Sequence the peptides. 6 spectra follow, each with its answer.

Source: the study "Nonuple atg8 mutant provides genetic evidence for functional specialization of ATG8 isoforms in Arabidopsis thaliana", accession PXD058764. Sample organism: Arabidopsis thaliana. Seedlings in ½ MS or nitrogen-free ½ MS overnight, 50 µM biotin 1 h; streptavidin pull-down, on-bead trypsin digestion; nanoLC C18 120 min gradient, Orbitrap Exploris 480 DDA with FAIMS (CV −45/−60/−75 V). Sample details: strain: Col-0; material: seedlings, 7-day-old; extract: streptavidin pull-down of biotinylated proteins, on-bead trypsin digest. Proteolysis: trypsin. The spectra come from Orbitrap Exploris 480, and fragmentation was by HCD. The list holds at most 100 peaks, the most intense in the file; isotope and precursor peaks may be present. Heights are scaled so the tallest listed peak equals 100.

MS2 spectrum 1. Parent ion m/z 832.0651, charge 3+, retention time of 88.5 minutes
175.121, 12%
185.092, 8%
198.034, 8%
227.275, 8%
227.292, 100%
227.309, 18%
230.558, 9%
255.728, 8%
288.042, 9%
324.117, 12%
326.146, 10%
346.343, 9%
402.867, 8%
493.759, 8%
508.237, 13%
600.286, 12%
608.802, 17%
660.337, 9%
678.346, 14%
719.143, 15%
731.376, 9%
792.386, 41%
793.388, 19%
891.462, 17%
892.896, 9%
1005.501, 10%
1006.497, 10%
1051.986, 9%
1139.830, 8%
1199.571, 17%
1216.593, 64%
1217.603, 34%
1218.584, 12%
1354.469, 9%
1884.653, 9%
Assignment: VPSTGFAASSTGNTPNNVNGLALC(mmts)R
Match probability: 0.90
Ions assigned: {"175.121": "y_1+", "324.117": "y_2+", "508.237": "y_4+", "678.346": "y_6+", "792.386": "y_7+", "891.462": "y_8+", "1005.501": "y_9+", "1216.593": "y_11+", "608.802": "y_11++", "660.337": "b_7+", "731.376": "b_8+", "1006.497": "b_11+", "1199.571": "y_11-NH3+", "600.286": "y_11-NH3++", "185.092": "internal PS", "326.146": "internal PNN", "793.388": "y_7+ M+1", "1217.603": "y_11+ M+1"}

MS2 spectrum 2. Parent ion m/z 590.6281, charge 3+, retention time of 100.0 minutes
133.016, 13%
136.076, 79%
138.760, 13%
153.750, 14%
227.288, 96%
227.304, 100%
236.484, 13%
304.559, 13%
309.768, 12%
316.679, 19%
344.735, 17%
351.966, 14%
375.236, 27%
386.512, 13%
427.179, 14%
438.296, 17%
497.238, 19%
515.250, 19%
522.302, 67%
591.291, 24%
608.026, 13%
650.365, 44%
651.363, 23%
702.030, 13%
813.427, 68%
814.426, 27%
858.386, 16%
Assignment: VEANTVEDVYQFVTR
Match probability: 0.90
Ions assigned: {"375.236": "y_3+", "522.302": "y_4+", "650.365": "y_5+", "813.427": "y_6+", "515.250": "b_5+", "858.386": "b_8+", "316.679": "y_5-H2O++", "497.238": "b_5-H2O+", "136.076": "Y immonium", "651.363": "y_5+ M+1", "814.426": "y_6+ M+1"}

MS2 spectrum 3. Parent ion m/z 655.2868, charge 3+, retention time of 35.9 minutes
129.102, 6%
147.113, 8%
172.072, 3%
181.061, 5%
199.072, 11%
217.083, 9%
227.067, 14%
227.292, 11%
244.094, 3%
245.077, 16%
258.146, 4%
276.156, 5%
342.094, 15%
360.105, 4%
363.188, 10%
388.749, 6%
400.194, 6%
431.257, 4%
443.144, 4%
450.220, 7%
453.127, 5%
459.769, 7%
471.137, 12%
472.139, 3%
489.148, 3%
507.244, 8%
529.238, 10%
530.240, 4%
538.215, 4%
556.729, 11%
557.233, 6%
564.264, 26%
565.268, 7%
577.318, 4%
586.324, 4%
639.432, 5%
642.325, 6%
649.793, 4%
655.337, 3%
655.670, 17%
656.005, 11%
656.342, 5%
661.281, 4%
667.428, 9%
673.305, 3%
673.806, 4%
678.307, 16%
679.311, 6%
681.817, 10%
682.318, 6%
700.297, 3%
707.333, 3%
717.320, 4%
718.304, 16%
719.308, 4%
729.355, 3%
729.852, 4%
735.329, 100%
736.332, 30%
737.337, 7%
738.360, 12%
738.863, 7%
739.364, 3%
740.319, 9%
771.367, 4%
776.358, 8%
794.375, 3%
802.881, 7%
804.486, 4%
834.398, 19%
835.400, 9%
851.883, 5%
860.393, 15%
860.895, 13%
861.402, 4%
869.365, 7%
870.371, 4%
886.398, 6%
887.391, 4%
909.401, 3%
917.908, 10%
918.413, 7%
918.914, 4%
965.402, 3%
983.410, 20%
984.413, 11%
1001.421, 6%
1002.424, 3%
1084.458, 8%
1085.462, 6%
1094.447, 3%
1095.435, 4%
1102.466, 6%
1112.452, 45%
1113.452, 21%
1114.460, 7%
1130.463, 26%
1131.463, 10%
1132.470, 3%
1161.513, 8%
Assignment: EDDEIRENEVGNGGSSEK
Match probability: 0.99
Ions assigned: {"147.113": "y_1+", "276.156": "y_2+", "363.188": "y_3+", "450.220": "y_4+", "507.244": "y_5+", "564.264": "y_6+", "678.307": "y_7+", "735.329": "y_8+", "834.398": "y_9+", "681.817": "y_13++", "738.360": "y_14++", "802.881": "y_15++", "860.393": "y_16++", "917.908": "y_17++", "245.077": "b_2+", "360.105": "b_3+", "489.148": "b_4+", "1001.421": "b_8+", "1130.463": "b_9+", "129.102": "y_1-H2O+", "258.146": "y_2-H2O+", "661.281": "y_7-NH3+", "717.320": "y_8-H2O+", "718.304": "y_8-NH3+", "673.305": "y_13-NH3++", "729.355": "y_14-H2O++", "729.852": "y_14-NH3++", "794.375": "y_15-NH3++", "851.883": "y_16-NH3++", "909.401": "y_17-NH3++", "227.067": "b_2-H2O+", "342.094": "b_3-H2O+", "471.137": "b_4-H2O+", "740.319": "b_6-H2O+", "869.365": "b_7-H2O+", "983.410": "b_8-H2O+", "1112.452": "b_9-H2O+", "556.729": "b_9-H2O++", "217.083": "a_2+", "1102.466": "a_9+", "172.072": "internal GN", "244.094": "internal EN", "400.194": "internal REN", "529.238": "internal RENE", "472.139": "b_4-H2O+ M+1", "530.240": "internal RENE M+1", "557.233": "b_9-H2O++ M+1", "565.268": "y_6+ M+1", "673.806": "y_13-NH3++ M+1", "679.311": "y_7+ M+1", "682.318": "y_13++ M+1", "719.308": "y_8-NH3+ M+1", "736.332": "y_8+ M+1", "737.337": "y_8+ M+2", "738.863": "y_14++ M+1", "739.364": "y_14++ M+2", "835.400": "y_9+ M+1", "860.895": "y_16++ M+1", "861.402": "y_16++ M+2", "870.371": "b_7-H2O+ M+1", "918.413": "y_17++ M+1", "918.914": "y_17++ M+2", "984.413": "b_8-H2O+ M+1", "1002.424": "b_8+ M+1", "1113.452": "b_9-H2O+ M+1", "1114.460": "b_9-H2O+ M+2", "1131.463": "b_9+ M+1", "1132.470": "b_9+ M+2"}

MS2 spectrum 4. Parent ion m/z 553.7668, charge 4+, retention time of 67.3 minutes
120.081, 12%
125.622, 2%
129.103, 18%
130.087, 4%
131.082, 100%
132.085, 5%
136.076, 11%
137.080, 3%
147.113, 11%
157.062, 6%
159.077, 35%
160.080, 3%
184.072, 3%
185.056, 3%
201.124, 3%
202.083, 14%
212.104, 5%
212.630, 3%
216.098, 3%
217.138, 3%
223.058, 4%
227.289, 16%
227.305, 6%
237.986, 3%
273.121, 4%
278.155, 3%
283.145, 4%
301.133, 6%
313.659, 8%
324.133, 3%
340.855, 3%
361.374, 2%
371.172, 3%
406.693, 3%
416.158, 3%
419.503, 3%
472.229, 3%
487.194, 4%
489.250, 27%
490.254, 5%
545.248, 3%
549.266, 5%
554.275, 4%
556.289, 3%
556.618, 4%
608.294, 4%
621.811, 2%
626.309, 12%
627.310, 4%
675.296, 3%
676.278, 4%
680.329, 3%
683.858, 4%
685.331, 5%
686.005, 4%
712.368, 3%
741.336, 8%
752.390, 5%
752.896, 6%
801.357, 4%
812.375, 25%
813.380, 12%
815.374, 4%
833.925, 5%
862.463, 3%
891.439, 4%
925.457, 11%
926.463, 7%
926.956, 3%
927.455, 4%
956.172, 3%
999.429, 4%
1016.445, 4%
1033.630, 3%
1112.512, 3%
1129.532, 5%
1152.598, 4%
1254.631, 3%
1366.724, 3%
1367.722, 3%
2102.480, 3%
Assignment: SASNADYHLTNLLADHPNMK
Match probability: 0.99
Ions assigned: {"147.113": "y_1+", "278.155": "y_2+", "489.250": "y_4+", "626.309": "y_5+", "313.659": "y_5++", "741.336": "y_6+", "371.172": "y_6++", "812.375": "y_7+", "406.693": "y_7++", "925.457": "y_8+", "1152.598": "y_10+", "1366.724": "y_12+", "683.858": "y_12++", "752.390": "y_13++", "833.925": "y_14++", "556.289": "y_14+++", "891.439": "y_15++", "685.331": "y_18+++", "159.077": "b_2+", "129.103": "y_1-H2O+", "130.087": "y_1-NH3+", "472.229": "y_4-NH3+", "131.082": "a_2+", "549.266": "prec-H2O++++", "184.072": "internal SN-H2O", "202.083": "internal SN", "212.104": "internal PN", "216.098": "internal TN", "273.121": "internal ASN", "301.133": "internal YH", "324.133": "internal ADH", "416.158": "internal DYH", "487.194": "internal ADYH", "136.076": "Y immonium", "132.085": "a_2+ M+1", "137.080": "Y immonium M+1", "160.080": "b_2+ M+1", "490.254": "y_4+ M+1", "627.310": "y_5+ M+1", "752.896": "y_13++ M+1", "813.380": "y_7+ M+1", "926.463": "y_8+ M+1", "1367.722": "y_12+ M+1"}

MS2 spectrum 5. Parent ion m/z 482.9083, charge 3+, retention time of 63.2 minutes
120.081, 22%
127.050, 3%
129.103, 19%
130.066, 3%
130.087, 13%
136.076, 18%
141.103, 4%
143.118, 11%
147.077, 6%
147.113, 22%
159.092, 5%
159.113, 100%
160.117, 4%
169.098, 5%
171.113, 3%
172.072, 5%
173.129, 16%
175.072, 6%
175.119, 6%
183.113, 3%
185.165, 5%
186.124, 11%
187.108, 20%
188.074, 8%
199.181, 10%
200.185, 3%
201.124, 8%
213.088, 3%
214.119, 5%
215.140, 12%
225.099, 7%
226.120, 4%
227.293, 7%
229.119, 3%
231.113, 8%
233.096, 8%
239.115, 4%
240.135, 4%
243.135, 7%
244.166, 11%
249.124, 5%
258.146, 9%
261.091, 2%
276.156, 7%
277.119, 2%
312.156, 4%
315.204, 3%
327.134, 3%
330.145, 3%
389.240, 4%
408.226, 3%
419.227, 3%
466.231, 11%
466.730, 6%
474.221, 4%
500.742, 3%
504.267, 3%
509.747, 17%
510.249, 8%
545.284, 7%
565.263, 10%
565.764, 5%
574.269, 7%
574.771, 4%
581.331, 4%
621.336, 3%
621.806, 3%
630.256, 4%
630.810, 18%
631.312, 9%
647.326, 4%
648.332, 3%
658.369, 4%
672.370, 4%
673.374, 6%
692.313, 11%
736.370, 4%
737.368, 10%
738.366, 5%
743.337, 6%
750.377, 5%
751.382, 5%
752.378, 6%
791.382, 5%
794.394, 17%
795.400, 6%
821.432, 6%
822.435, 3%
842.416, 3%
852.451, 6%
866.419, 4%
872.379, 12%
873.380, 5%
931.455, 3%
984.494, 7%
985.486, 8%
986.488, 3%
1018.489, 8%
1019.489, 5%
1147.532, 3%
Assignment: SVLESHFEELEK
Match probability: 0.99
Ions assigned: {"147.113": "y_1+", "276.156": "y_2+", "389.240": "y_3+", "647.326": "y_5+", "794.394": "y_6+", "931.455": "y_7+", "466.231": "y_7++", "1018.489": "y_8+", "509.747": "y_8++", "1147.532": "y_9+", "574.269": "y_9++", "630.810": "y_10++", "187.108": "b_2+", "129.103": "y_1-H2O+", "130.087": "y_1-NH3+", "258.146": "y_2-H2O+", "500.742": "y_8-H2O++", "565.263": "y_9-H2O++", "621.806": "y_10-H2O++", "169.098": "b_2-H2O+", "159.113": "a_2+", "215.140": "internal LE-CO", "225.099": "internal SH", "243.135": "internal LE", "249.124": "internal FE-CO", "277.119": "internal FE", "120.081": "F immonium", "160.117": "a_2+ M+1", "466.730": "y_7++ M+1", "510.249": "y_8++ M+1", "565.764": "y_9-H2O++ M+1", "574.771": "y_9++ M+1", "631.312": "y_10++ M+1", "648.332": "y_5+ M+1", "795.400": "y_6+ M+1", "1019.489": "y_8+ M+1"}

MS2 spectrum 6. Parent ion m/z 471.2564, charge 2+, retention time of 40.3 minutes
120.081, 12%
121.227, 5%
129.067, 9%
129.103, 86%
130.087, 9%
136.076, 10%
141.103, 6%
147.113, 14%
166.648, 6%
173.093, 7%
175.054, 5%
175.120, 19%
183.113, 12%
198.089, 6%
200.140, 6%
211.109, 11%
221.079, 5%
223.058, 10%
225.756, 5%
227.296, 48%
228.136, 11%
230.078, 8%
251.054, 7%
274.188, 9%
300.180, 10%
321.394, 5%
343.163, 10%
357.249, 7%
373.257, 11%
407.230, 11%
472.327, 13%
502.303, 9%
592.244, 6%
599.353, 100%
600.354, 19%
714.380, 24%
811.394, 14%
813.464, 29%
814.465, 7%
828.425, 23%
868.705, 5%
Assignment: LNDPEVVR
Match probability: 0.99
Ions assigned: {"175.120": "y_1+", "274.188": "y_2+", "373.257": "y_3+", "502.303": "y_4+", "599.353": "y_5+", "300.180": "y_5++", "714.380": "y_6+", "828.425": "y_7+", "228.136": "b_2+", "343.163": "b_3+", "811.394": "y_7-NH3+", "211.109": "b_2-NH3+", "200.140": "a_2+", "230.078": "internal ND", "600.354": "y_5+ M+1"}